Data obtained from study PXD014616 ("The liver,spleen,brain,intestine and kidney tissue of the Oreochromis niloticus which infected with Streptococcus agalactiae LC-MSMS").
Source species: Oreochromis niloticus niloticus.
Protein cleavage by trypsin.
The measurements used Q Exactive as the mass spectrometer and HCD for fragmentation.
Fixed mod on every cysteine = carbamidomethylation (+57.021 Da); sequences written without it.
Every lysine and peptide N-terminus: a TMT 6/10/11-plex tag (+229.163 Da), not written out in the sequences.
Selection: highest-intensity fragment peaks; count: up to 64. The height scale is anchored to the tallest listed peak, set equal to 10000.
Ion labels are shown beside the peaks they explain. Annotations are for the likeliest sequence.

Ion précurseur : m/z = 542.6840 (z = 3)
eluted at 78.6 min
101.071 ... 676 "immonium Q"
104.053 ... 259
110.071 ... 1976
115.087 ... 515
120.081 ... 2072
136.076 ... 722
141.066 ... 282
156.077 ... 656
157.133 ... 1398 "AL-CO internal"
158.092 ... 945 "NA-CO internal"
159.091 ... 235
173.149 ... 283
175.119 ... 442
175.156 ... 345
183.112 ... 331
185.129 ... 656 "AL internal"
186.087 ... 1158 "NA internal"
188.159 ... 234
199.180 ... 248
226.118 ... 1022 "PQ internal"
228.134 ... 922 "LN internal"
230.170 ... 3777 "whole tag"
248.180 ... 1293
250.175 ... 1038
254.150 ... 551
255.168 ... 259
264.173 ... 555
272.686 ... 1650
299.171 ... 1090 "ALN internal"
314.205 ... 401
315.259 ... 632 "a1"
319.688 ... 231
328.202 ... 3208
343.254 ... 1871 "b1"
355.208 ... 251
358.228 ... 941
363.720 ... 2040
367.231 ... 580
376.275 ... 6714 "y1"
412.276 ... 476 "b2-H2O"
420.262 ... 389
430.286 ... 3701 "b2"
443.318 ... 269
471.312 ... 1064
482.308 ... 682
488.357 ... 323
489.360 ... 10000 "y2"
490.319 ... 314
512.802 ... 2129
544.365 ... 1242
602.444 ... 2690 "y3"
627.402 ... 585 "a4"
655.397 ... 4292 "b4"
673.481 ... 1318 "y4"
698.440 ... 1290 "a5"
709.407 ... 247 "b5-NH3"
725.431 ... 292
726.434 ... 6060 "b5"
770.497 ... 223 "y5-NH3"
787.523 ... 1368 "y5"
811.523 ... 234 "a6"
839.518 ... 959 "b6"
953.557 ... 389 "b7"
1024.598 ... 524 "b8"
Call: ISPQALNAILK, probability 99%
PTMs: only the fixed ones | Formula: C69[13C]8H134N16[15N]2O19 | Monoisotopic mass: 1625.0282 Da | Mass error: +1.2 ppm | Matched intensity: 66% | Backbone bonds with an ion: 9 of 10 | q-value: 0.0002 | Neutral mass: 1625.030 Da | Residues the ladder does not order: P3-Q4